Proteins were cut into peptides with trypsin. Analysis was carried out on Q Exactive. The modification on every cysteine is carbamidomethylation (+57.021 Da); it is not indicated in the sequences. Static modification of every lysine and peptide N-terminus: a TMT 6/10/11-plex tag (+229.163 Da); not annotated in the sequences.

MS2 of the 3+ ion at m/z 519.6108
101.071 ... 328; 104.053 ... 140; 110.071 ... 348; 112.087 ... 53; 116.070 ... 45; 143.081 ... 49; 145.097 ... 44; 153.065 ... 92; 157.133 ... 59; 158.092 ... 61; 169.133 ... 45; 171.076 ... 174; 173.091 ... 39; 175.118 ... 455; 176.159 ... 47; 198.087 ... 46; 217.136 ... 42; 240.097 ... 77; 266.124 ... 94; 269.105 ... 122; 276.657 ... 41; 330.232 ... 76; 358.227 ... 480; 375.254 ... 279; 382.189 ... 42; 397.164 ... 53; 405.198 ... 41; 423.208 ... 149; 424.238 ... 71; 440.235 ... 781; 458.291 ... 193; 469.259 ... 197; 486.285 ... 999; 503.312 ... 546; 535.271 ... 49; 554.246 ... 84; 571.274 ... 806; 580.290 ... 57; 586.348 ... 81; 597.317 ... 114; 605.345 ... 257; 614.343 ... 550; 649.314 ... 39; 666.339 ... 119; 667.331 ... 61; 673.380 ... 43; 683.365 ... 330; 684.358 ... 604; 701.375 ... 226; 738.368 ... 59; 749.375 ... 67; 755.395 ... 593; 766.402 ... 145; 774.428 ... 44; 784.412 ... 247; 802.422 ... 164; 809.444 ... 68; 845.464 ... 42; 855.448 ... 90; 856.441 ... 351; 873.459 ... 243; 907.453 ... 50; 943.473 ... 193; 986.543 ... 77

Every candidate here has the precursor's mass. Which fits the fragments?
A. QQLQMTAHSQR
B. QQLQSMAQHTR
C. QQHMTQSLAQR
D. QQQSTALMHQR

D
b and y ions matched to peaks: 3 for A, 3 for B, 4 for C and 14 for D.

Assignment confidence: 99%
Fragment matches:
ion	m/z
imm Q	101.071
imm M	104.053
imm H	110.071
imm R-NH3	112.087
internal TA-CO	145.097
y1-NH3+	158.092
internal TA	173.091
y1+	175.118
internal HQ	266.124
internal MH	269.105
a1+	330.232
b1+	358.227
internal LMH	382.189
internal MHQ	397.164
y3-NH3+	423.208
y3+	440.235
a2+	458.291
b2-NH3+	469.259
b2+	486.285
y4-NH3+	554.246
y4+	571.274
a3+	586.348
b3-NH3+	597.317
b3+	614.343
y5-NH3+	667.331
a4+	673.380
b4-H2O+	683.365
y5+	684.358
b4+	701.375
y6-NH3+	738.368
y6+	755.395
a5+	774.428
b5-H2O+	784.412
b5+	802.422
a6+	845.464
b6-H2O+	855.448
y7+	856.441
b6+	873.459
y8+	943.473
b7+	986.543